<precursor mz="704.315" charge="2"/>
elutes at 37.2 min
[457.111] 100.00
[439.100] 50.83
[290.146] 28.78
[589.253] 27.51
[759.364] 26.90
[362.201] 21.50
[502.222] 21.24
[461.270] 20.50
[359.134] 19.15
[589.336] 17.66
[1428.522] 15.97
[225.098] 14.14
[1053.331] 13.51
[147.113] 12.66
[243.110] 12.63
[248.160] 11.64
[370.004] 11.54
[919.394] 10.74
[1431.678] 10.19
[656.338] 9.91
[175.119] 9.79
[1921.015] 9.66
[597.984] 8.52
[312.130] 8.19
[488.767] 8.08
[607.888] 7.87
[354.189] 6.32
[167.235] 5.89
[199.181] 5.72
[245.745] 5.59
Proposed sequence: ILM(+15.99)DC(+57.02)GISPDDR
Est. probability: 99%
Explained intensity: 25%
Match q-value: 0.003
Observed mass: 1406.615 Da
Order taken from the database: I1-D4, G6-I7, P9-D10
Assigned peaks:
[457.111] 100.00 n/a
[439.100] 50.83 n/a
[290.146] 28.78 y2+
[589.253] 27.51 y5+
[759.364] 26.90 y7+
[362.201] 21.50 n/a
[502.222] 21.24 y4+
[461.270] 20.50 n/a
[359.134] 19.15 n/a
[589.336] 17.66 n/a
[1428.522] 15.97 n/a
[225.098] 14.14 n/a
[1053.331] 13.51 n/a
[147.113] 12.66 n/a
[243.110] 12.63 n/a
[248.160] 11.64 n/a
[370.004] 11.54 n/a
[919.394] 10.74 y8+
[1431.678] 10.19 n/a
[656.338] 9.91 n/a
[175.119] 9.79 y1+
[1921.015] 9.66 n/a
[597.984] 8.52 n/a
[312.130] 8.19 n/a
[488.767] 8.08 n/a
[607.888] 7.87 n/a
[354.189] 6.32 n/a
[167.235] 5.89 n/a
[199.181] 5.72 a2+
[245.745] 5.59 n/a

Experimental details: Sample conditions: organism: Bacillus sp. Protein cleavage by trypsin.